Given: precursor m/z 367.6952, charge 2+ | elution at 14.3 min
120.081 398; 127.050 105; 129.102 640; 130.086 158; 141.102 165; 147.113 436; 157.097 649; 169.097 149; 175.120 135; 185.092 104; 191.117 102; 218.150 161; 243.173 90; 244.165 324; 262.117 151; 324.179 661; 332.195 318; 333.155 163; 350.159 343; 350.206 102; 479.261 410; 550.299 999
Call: SPAFNAK
Reliability: confident, 99%
PTMs: none
Elemental formula: C33H51N9O10
Calculated mass: 733.3759 Da
Matched intensity: 82%
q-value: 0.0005
Peptide ends: one end was not made by the enzyme
Order not shown by the fragments: none
Assigned peaks:
m/z 120.081: immonium F
m/z 129.102: y(1)-H2O
m/z 130.086: y(1)-NH3
m/z 141.102: int(PA-CO)
m/z 147.113: y(1)
m/z 157.097: a(2)
m/z 169.097: int(PA)
m/z 185.092: b(2)
m/z 218.150: y(2)
m/z 262.117: int(FN)
m/z 324.179: y(6) 2+
m/z 332.195: y(3)
m/z 333.155: int(AFN)
m/z 479.261: y(4)
m/z 550.299: y(5)

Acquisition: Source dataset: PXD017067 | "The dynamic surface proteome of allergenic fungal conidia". Sample details: material: resting conidia. Peptides were produced with trypsin as the protease. MS instrument: Q Exactive.